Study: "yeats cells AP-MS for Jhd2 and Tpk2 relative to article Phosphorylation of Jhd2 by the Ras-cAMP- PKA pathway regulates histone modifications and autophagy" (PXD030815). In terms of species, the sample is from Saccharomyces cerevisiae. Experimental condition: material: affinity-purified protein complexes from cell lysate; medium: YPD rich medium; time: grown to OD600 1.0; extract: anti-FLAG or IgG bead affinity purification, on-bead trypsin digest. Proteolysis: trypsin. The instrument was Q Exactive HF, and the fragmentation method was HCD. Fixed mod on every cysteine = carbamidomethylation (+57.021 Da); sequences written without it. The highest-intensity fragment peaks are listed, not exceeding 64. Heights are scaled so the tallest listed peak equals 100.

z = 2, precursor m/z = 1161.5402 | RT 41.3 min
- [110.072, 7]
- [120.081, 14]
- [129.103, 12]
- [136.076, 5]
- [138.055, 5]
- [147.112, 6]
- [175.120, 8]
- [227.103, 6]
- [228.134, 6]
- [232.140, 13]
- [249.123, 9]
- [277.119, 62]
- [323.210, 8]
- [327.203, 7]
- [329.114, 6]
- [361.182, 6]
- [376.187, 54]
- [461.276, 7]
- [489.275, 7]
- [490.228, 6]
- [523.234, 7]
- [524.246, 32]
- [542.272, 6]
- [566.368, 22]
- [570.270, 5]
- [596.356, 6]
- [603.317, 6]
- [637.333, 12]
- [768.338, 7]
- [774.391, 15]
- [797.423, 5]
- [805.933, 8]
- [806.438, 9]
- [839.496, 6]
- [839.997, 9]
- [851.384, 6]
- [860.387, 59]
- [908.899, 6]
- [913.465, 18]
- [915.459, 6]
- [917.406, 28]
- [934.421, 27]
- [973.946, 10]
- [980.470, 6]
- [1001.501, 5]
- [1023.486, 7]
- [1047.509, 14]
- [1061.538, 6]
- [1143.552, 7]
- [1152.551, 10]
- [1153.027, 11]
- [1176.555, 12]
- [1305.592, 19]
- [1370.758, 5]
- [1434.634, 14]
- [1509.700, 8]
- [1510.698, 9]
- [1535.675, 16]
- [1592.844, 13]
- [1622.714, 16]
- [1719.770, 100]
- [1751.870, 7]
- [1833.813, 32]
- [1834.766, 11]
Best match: FEVINPSTEEEICHIYEGR 99%
PTMs: only the fixed ones; Chemical formula: C101H152N26O35S; Error: +1.0 ppm; Cleavages seen: 17 of 18; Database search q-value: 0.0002; Species: Saccharomyces cerevisiae; Neutral mass: 2321.066 Da
Annotation: 175.12 [y1] | 232.14 [y2] | 361.18 [y3] | 524.25 [y4] | 637.33 [y5] | 774.39 [y6] | 934.42 [y7] | 1047.51 [y8] | 1176.56 [y9] | 1305.59 [y10] | 1434.63 [y11] | 1535.68 [y12] | 768.34 [y12++] | 1622.71 [y13] | 1719.77 [y14] | 860.39 [y14++] | 1833.81 [y15] | 917.41 [y15++] | 973.95 [y16++] | 1023.49 [y17++] | 277.12 [b2] | 376.19 [b3] | 489.28 [b4] | 603.32 [b5] | 851.38 [y14-H2O++] | 908.90 [y15-NH3++] | 249.12 [a2] | 461.28 [a4] | 1153.03 [p-NH3++] | 228.13 [int IN] | 327.20 [int VIN] | 110.07 [immonium H] | 120.08 [immonium F] | 136.08 [immonium Y]